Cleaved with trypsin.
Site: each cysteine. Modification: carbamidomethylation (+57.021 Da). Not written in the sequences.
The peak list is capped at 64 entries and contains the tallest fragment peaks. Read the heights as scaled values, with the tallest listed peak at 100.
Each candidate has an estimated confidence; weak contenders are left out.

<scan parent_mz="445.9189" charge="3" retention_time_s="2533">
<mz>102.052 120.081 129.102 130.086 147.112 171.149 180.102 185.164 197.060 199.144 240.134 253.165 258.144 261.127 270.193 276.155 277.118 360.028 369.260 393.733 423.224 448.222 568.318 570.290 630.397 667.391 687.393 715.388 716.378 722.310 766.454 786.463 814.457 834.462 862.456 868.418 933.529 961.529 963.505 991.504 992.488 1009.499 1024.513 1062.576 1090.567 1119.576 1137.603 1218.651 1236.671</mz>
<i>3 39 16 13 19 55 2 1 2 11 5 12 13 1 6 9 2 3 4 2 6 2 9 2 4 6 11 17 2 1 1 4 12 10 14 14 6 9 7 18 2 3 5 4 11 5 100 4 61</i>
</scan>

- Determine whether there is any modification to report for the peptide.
  No, none to report.

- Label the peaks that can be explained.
  - 147.112: y1 +K
- 276.155: y2 +E
- 423.224: y3 +F
- 570.290: y4 +F
- 868.418: y7 +PSN
- 1024.513: y8 +R
- 1137.603: y9 +L
- 1236.671: y10 +V
- 199.144: b2 +VV
- 766.454: b7
- 129.102: y1-H2O
- 130.086: y1-NH3
- 258.144: y2-H2O
- 1218.651: y10-H2O
- 171.149: a2
- 270.193: internal-LR
- 277.118: internal-FE
- 369.260: internal-VLR
- 722.310: internal-PSNFFE
- 120.081: imm F

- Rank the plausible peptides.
  VVLRPSNFFEK
Confidence: almost certain

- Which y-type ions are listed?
  y1, y2, y3, y4, y7, y8, y9 and y10.

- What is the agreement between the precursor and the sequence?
  A theoretical m/z of 445.9188 puts the error at +0.1 ppm.